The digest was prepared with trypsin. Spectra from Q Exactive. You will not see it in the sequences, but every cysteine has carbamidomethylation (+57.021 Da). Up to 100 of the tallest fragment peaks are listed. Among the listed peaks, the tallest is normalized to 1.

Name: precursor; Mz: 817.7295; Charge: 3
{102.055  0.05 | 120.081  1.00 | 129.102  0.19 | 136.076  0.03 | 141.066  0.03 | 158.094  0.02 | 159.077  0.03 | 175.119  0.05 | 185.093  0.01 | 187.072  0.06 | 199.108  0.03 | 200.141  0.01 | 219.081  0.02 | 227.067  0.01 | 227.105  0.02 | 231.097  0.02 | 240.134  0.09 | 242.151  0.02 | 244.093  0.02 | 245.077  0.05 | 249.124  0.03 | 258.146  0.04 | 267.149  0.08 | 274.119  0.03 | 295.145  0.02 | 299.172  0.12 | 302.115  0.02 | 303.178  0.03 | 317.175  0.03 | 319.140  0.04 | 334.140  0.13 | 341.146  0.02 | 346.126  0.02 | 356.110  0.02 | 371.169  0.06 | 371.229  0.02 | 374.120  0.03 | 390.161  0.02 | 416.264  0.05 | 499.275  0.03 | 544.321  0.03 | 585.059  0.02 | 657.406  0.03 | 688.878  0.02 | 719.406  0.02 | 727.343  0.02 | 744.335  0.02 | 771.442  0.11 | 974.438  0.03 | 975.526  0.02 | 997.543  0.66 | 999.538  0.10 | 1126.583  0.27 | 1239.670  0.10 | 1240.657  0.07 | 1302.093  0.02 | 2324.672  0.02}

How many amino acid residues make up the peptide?
The peptide has 21 residues.

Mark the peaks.
120.081 -> imm. F, 997.543 -> y9, 1126.583 -> y10, 334.140 -> b3, 299.172 -> internal QLG, 771.442 -> y7, 1239.670 -> y11, 240.134 -> internal EK-H2O, 267.149 -> internal FF-CO, 187.072 -> b2, 416.264 -> y4, 245.077 -> internal ED, 175.119 -> y1, 102.055 -> imm. E, 258.146 -> internal EK, 249.124 -> internal FT, 303.178 -> y3, 657.406 -> y6, 374.120 -> internal EDE, 544.321 -> y5, 199.108 -> internal EP-CO, 159.077 -> a2, 499.275 -> y9^2, 158.094 -> y1-NH3, 231.097 -> internal TE, 346.126 -> internal TED, 341.146 -> internal PEN, 295.145 -> internal FF, 356.110 -> internal EDE-H2O, 242.151 -> internal LQ, 227.105 -> internal EP, 244.093 -> internal EN, 371.229 -> internal EKI, 227.067 -> internal ED-H2O

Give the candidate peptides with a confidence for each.
* ADFFTEDEEKIEPENLQLGAR | 99%

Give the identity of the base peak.
The ion at m/z 120.081 is imm. F, corresponding to the immonium ion of phenylalanine.

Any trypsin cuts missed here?
1 missed, following K10.